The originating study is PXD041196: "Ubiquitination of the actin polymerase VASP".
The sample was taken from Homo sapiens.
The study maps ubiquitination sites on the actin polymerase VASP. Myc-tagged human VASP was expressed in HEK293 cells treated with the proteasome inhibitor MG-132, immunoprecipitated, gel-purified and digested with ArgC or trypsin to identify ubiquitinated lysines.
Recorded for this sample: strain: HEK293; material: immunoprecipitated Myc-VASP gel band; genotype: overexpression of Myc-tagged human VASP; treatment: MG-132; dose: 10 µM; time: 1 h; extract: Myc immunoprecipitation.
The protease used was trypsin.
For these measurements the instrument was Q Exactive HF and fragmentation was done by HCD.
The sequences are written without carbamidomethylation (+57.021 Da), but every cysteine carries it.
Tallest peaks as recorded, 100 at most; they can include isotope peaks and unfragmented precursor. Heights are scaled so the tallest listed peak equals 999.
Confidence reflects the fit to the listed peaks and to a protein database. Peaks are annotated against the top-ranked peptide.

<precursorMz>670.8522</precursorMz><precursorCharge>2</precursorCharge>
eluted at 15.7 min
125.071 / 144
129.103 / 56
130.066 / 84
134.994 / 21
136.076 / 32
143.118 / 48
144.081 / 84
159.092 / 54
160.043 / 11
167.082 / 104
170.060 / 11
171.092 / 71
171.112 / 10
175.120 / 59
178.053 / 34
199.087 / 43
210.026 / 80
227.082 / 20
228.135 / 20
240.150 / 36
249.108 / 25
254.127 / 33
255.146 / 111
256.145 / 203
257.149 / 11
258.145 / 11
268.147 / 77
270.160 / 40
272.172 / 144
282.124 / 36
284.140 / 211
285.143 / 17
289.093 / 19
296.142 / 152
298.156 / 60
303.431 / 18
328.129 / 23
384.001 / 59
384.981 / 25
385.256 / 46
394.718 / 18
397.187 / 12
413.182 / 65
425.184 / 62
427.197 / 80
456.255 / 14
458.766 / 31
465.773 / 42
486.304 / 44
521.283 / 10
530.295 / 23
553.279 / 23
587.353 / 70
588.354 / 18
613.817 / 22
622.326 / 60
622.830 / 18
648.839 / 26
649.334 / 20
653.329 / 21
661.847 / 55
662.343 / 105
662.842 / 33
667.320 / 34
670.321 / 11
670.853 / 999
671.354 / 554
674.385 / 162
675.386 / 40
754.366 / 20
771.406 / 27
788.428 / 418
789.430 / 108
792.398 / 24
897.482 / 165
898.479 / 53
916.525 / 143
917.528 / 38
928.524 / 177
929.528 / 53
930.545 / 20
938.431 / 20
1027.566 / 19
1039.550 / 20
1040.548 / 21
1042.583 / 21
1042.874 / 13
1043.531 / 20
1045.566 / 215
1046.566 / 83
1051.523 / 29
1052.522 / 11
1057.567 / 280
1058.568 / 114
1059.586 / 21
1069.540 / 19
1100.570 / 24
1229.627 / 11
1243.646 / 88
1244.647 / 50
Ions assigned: 136.076 is imm Y, 175.120 is y1+, 394.718 is y6++, 425.184 is b4+, 458.766 is y7++, 553.279 is b5+, 587.353 is y4+, 588.354 is y4+ 13C, 661.847 is parent-H2O++, 662.343 is parent-NH3++, 662.842 is parent-NH3++ 13C, 667.320 is b6+, 670.853 is parent++, 671.354 is parent++ 13C, 674.385 is y5+, 675.386 is y5+ 13C, 754.366 is b7+, 771.406 is y6-NH3+, 788.428 is y6+, 789.430 is y6+ 13C, 916.525 is y7+, 917.528 is y7+ 13C
Assignment: GFGYKNSKFHR (90%)
Modified residues: none
Bonds covered: 5 of 10
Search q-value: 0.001
Protein's organism: Homo sapiens